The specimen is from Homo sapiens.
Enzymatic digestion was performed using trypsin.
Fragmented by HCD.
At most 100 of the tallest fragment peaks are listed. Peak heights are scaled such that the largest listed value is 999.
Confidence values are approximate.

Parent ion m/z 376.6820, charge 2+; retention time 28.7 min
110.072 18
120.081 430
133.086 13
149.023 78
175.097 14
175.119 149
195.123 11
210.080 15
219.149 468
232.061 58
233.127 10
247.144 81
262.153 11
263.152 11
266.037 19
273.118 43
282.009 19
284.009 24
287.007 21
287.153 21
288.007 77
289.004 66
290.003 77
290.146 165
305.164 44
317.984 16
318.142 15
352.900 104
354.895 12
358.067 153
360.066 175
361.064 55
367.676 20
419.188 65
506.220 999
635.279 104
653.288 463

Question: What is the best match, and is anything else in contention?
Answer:
1. VFSEDR [99%]

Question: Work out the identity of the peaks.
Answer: 120.081 imm. F; 175.119 y1; 219.149 a2; 247.144 b2; 273.118 y2-NH3; 290.146 y2; 318.142 y5-H2O^2; 367.676 parent-H2O^2; 419.188 y3; 506.220 y4; 635.279 y5-H2O; 653.288 y5

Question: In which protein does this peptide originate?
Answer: RAC-gamma serine/threonine-protein kinase (AKT3, Q9Y243), residues 242 to 247 (shared; other genes: 1).